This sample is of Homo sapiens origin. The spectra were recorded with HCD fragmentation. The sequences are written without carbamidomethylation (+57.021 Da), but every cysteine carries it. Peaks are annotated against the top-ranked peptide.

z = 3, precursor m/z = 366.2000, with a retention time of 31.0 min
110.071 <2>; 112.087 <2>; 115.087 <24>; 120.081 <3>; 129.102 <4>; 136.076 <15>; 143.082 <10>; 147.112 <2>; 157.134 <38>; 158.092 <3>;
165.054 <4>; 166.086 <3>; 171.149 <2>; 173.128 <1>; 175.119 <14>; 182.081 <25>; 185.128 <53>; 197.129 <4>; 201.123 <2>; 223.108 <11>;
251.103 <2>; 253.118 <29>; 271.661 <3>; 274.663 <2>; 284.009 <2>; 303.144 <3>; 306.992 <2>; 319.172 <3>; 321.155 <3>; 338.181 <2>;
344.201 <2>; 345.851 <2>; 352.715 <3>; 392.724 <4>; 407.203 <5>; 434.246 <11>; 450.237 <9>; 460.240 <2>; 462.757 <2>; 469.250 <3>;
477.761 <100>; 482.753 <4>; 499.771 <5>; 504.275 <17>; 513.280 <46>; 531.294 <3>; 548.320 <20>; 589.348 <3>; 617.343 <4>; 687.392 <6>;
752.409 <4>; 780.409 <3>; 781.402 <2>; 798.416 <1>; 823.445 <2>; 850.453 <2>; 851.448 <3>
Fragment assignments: 175.119 y_1 +R, 338.181 y_2 +Y, 548.320 y_4 +PI, 274.663 y_4^2, 352.715 y_5^2 +R, 434.246 y_6^2 +Y, 477.761 y_7^2 +S, 513.280 y_8^2 +A, 143.082 b_2 +AA, 158.092 y_1-NH3, 321.155 y_2-NH3, 531.294 y_4-NH3, 687.392 y_5-NH3, 344.201 y_5-NH3^2, 850.453 y_6-NH3, 469.250 y_7-NH3^2, 504.275 y_8-H2O^2, 115.087 a_2, 223.108 int(SY-CO), 251.103 int(SY), 407.203 int(SYR), 112.087 imm R-NH3, 136.076 imm Y
Best match: AASYRPIYR, very high
Mods: none
Precursor error: -4.0 ppm
Intensity explained: 57%
Bonds covered: 7 of 8
Residues the ladder does not order: P6-I7